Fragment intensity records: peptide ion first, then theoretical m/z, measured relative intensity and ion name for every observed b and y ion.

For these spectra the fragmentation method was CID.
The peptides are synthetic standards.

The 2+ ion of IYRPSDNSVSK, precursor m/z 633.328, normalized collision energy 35
234.1448 29 y2
277.1547 3 b2
333.2133 6 y3
368.6772 1 y7++
417.2036 1 y8++
420.2453 8 y4
423.7089 2 b7++
433.2558 33 b3
467.2249 7 b8++
495.2542 3 y9++
516.7591 8 b9++
530.3085 1 b4
534.2882 73 y5
560.2751 12 b10++
576.7858 9 y10++
617.3406 4 b5
649.3151 3 y6
732.3675 100 b6
736.3472 1 y7
833.4000 47 y8
846.4105 9 b7
933.4424 21 b8
989.5010 3 y9
1032.5109 78 b9
1119.5430 29 b10
1152.5643 1 y10

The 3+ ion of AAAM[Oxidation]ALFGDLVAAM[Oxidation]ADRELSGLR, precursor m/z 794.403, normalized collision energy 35
214.1186 1 b3
288.2030 1 y2
345.2245 1 y3
361.1540 5 b4
415.7458 1 y7++
432.1911 4 b5
432.2565 4 y4
473.2592 1 y8++
508.7778 1 y9++
545.2752 15 b6
545.3406 15 y5
582.2955 2 y10++
617.8141 3 y11++
653.3326 4 y12++
674.3832 3 y6
692.3436 12 b7
702.8668 14 y13++
749.3651 4 b8
759.4089 8 y14++
816.9223 10 y15++
830.4843 7 y7
845.4330 57 y16++
854.4133 2 b17++
864.3920 1 b9
918.9346 100 b18++
918.9673 100 y17++
945.5112 1 y8
975.4766 51 b19++
975.5093 51 y18++
977.4761 2 b10
1011.0278 57 y19++
1016.5483 1 y9
1018.9926 1 b20++
1047.5034 1 b21++
1076.5444 2 b11
1084.5455 19 y20++
1104.0454 1 b22++
1120.0641 7 y21++
1147.5817 1 b12
1163.5837 1 y10
1218.6188 1 b13
1234.6208 1 y11
1365.6542 1 b14
1517.8104 1 y14
1551.7181 1 b16

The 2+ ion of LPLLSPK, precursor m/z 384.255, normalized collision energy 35
147.1128 1 y1
211.1441 8 b2
244.1656 1 y2
279.1865 2 y5++
324.2282 3 b3
327.7129 100 y6++
331.1976 5 y3
437.3122 2 b4
444.2816 6 y4
524.3442 1 b5
557.3657 27 y5
621.3970 1 b6
654.4185 23 y6

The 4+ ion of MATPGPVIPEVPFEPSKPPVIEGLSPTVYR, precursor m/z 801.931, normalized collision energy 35
304.1326 2 b3
318.1792 1 y5++
338.1823 1 y2
401.1853 1 b4
418.2372 1 y7++
458.2068 1 b5
511.2693 1 y9++
519.2996 1 y14+++
538.2984 5 y4
548.3103 2 y15+++
555.2595 1 b6
567.8113 1 y10++
580.6612 2 y16+++
617.3455 2 y11++
623.6754 1 y17+++
635.3511 15 y5
654.3279 3 b7
665.8719 1 y12++
672.6982 3 y18+++
714.3983 2 y13++
722.3832 100 y6
767.4120 15 b8
778.4457 2 y14++
821.9618 1 y15++
835.4672 3 y7
870.4882 31 y16++
889.4633 1 b17++
892.4887 6 y8
935.0095 4 y17++
937.9897 1 b18++
986.5161 5 b19++
993.5074 3 b10
1001.5461 1 y28+++
1008.5436 6 y18++
1021.5313 2 y9
1025.2251 1 y29+++
1092.5758 18 b11
1092.5923 18 b21++
1106.6042 2 y20++
1134.6154 1 y10
1157.1136 1 b22++
1185.6244 4 b23++
1189.6285 1 b12
1233.6837 2 y11
1242.1664 1 b24++
1285.6824 1 b25++
1325.7281 1 y24++
1330.7366 1 y12
1384.7325 1 b27++
1402.7653 1 y26++
1427.7893 1 y13
1465.7396 1 b14
1649.8243 1 b16

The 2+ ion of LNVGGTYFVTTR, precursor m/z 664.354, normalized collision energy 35
228.1343 34 b2
276.1666 4 y2
327.2027 18 b3
377.2143 25 y3
384.2242 6 b4
393.7109 1 y6++
441.2456 3 b5
472.7455 1 y8++
476.2827 18 y4
501.2562 1 y9++
542.2933 18 b6
550.7904 26 y10++
607.8118 5 y11++
623.3511 32 y5
705.3566 4 b7
786.4145 38 y6
852.4250 3 b8
887.4622 15 y7
944.4836 32 y8
951.4935 8 b9
1001.5051 100 y9
1052.5411 2 b10
1100.5735 50 y10
1153.5887 1 b11
1214.6165 1 y11

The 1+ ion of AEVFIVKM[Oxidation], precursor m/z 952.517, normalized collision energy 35
294.1482 17 y2
300.1554 13 b3
393.2166 34 y3
447.2238 25 b4
506.3007 12 y4
560.3079 80 b5
653.3691 19 y5
659.3763 100 b6
752.4375 33 y6
787.4713 39 b7
881.4801 1 y7

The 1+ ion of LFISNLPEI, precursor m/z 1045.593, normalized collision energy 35
358.1973 12 y3
374.2438 2 b3
461.2758 1 b4
471.2813 7 y4
575.3188 19 b5
585.3243 3 y5
672.3563 9 y6
688.4028 100 b6
785.4404 9 y7
785.4556 9 b7
914.4982 14 b8
932.5088 2 y8

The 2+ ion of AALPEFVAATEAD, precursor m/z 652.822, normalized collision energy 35
205.0819 1 y2
256.1656 4 b3
334.1245 1 y3
353.2183 1 b4
435.1722 11 y4
482.2609 3 b5
506.2093 10 y5
577.2464 99 y6
629.3293 12 b6
676.3148 9 y7
728.3978 100 b7
799.4349 13 b8
823.3832 4 y8
870.4720 14 b9
952.4258 1 y9
971.5197 6 b10
1049.4786 17 y10
1100.5623 3 b11
1162.5626 1 y11
1171.5994 1 b12

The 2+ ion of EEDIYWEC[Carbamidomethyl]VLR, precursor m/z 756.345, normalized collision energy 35
259.0925 1 b2
288.2030 6 y2
374.1194 5 b3
387.2714 4 y3
431.7156 1 y6++
487.2035 8 b4
513.2473 2 y7++
547.3021 29 y4
569.7893 2 y8++
627.3028 2 y9++
650.2668 14 b5
676.3447 47 y5
836.3461 10 b6
862.4240 86 y6
965.3887 8 b7
1025.4873 100 y7
1125.4193 2 b8
1138.5714 5 y8
1224.4878 4 b9
1253.5983 8 y9
1337.5718 6 b10
1382.6409 1 y10

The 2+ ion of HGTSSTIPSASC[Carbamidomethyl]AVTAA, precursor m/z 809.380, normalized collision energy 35
262.1397 2 y3
296.1353 1 b3
361.2082 1 y4
383.1674 1 b4
391.1956 1 b8++
432.2453 1 y5
470.1994 1 b5
470.2302 1 b10++
513.7462 1 b11++
571.2471 2 b6
592.2759 1 y6
593.7615 1 b12++
629.2800 3 b13++
678.8143 8 b14++
679.3079 7 y7
684.3311 100 b7
729.3381 16 b15++
750.3451 4 y8
764.8566 33 b16++
781.3839 3 b8
837.3771 1 y9
868.4159 2 b9
934.4299 100 y10
939.4531 7 b10
1026.4851 2 b11
1047.5139 4 y11
1148.5616 1 y12
1186.5157 1 b12
1235.5936 1 y13
1257.5529 4 b13
1322.6256 1 y14
1356.6212 14 b14
1423.6733 1 y15
1457.6689 1 b15
1480.6948 1 y16

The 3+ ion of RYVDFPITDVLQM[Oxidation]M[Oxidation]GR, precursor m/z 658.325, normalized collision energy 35
190.0916 1 y3++
232.1404 9 y2
263.6093 2 y4++
320.1717 1 b2
327.6385 12 y5++
341.1714 1 b5++
379.1758 24 y3
384.1806 16 y6++
389.6978 22 b6++
419.2401 2 b3
433.7148 9 y7++
446.2398 14 b7++
491.2282 8 y8++
496.7636 18 b8++
526.2112 70 y4
534.2671 9 b4
541.7521 25 y9++
554.2771 58 b9++
598.2941 1 y10++
603.8113 100 b10++
646.8205 23 y11++
654.2698 1 y5
660.3533 1 b11++
681.3355 43 b5
720.3547 4 y12++
724.3826 40 b12++
767.3539 78 y6
777.8682 1 y13++
778.3882 4 b6
797.9003 53 b13++
827.4024 1 y14++
866.4222 12 y7
871.4180 45 b14++
891.4723 35 b7
899.9288 18 b15++
981.4492 13 y8
992.5200 9 b8
1082.4969 13 y9
1107.5470 34 b9
1195.5809 2 y10
1206.6154 25 b10
1319.6995 4 b11
1447.7579 1 b12

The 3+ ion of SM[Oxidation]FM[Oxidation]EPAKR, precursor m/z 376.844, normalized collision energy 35
152.1106 1 y2++
175.1190 1 y1
235.0747 11 b2
236.1555 5 y4++
300.6768 1 y5++
303.2139 1 y2
374.1945 1 y6++
374.2510 1 y3
382.1431 1 b3
447.7287 100 y7++
471.3038 3 y4
521.2465 5 y8++
529.1785 1 b4
600.3464 1 y5
658.2211 1 b5
747.3818 1 y6
826.3110 1 b7